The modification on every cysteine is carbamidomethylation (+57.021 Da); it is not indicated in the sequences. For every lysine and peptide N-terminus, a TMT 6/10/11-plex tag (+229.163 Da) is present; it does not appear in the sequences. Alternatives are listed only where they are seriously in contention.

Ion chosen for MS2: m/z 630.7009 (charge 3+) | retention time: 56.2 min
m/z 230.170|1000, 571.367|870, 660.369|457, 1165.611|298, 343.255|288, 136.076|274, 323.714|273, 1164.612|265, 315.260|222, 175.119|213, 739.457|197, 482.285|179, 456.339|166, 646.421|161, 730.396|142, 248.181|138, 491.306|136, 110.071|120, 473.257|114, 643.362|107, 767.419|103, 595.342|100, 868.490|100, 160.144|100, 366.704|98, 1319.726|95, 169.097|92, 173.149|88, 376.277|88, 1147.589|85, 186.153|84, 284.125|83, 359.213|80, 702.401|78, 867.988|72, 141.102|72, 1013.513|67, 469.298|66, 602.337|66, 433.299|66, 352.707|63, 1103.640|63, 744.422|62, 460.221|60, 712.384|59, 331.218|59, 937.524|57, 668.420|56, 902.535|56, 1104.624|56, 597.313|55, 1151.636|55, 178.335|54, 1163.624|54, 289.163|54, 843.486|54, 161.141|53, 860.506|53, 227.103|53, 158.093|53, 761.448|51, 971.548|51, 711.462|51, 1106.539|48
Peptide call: ILDPAYQVDKGGR, firm
Chemical formula: C79[13C]8H142N20[15N]2O24; Matched intensity: 58%; Bond coverage: 9 of 12; From protein: Myosin-binding protein C, slow-type (MYBPC1, Q00872); Organism: Homo sapiens; Order not shown by the fragments: Y6-V8
Marked peaks: [(175.119, "y1"), (289.163, "y3"), (646.421, "y4"), (323.714, "y4^2"), (761.448, "y5"), (1151.636, "y8"), (1319.726, "y10"), (660.369, "y10^2"), (343.255, "b1"), (456.339, "b2"), (571.367, "b3"), (668.420, "b4"), (739.457, "b5"), (158.093, "y1-17"), (744.422, "y5-17"), (843.486, "y6-17"), (971.548, "y7-17"), (315.260, "a1"), (711.462, "a5"), (141.102, "int(PA-28)"), (169.097, "int(PA)"), (284.125, "int(DPA)"), (460.221, "int(PAYQ)"), (136.076, "immonium Y"), (230.170, "cleaved tag")]

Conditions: Taxon: Homo sapiens. Recorded for this sample: material: lower extremity artery. Proteolysis was carried out with trypsin. Precursors were fragmented using HCD; instrument: TripleTOF 5600.